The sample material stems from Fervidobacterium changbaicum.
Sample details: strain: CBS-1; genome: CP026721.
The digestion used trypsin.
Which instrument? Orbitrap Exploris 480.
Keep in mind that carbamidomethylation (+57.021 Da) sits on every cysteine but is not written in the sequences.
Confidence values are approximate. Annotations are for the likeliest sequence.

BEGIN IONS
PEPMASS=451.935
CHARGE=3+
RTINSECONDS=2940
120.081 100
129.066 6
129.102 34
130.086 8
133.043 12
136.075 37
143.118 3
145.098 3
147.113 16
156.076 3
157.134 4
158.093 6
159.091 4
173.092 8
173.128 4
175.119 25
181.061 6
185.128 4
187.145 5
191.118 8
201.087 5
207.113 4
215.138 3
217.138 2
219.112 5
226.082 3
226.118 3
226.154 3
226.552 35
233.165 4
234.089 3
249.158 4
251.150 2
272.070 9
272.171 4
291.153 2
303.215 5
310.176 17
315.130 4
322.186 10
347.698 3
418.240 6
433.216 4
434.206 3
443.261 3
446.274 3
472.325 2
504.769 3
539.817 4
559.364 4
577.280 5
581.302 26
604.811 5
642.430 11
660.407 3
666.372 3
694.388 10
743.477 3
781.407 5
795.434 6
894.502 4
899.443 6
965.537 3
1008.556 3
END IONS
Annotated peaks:
y1 +K	147.113
y2 +R	303.215
y3 +D	418.240
y4 +Y	581.302
y4++	291.153
y5 +I	694.388
y5++	347.698
y6 +T	795.434
y8 +GL	965.537
y9++ +L	539.817
b4	446.274
b5 +L	559.364
b6 +T	660.407
y1-H2O	129.102
y1-NH3	130.086
int LT-CO	187.145
int LT	215.138
Imm-F	120.081
Imm-Y	136.075
Possible identities:
  KFLGLTIYDRK (prob. 99%)
Modifications: none | Cleavages seen: 9 of 10 | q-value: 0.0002 | Observed mass: 1352.783 Da